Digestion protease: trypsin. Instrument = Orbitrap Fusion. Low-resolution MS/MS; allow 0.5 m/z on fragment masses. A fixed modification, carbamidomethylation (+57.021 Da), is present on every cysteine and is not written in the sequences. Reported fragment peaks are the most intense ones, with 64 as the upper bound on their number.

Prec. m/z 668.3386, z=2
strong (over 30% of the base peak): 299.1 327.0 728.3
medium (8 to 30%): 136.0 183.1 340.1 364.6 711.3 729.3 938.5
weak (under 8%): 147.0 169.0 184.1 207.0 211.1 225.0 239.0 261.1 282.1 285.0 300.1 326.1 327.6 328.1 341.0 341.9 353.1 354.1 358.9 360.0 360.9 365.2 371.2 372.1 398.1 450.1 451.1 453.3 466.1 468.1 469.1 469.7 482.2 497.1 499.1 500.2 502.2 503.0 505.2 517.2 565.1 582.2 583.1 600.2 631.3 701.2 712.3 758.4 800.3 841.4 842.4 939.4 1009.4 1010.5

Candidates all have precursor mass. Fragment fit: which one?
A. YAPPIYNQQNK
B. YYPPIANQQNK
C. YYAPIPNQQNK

Option: C; peptide: YYAPIPNQQNK. The matched b and y ions number 6 for A, 7 for B and 13 for C.

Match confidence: confident, 99%
Identified fragments: y1 147.0 | y2 261.1 | a2 299.1 | b2 327.0 | y6^2 364.6 | y3-18 371.2 | y3-17 372.1 | b3 398.1 | y4 517.2 | y5 631.3 | y6-17 711.3 | y6-17 iso1 712.3 | y6 728.3 | y6 iso1 729.3 | y7 841.4 | y8 938.5 | y8 iso1 939.4 | y9 1009.4 | y9 iso1 1010.5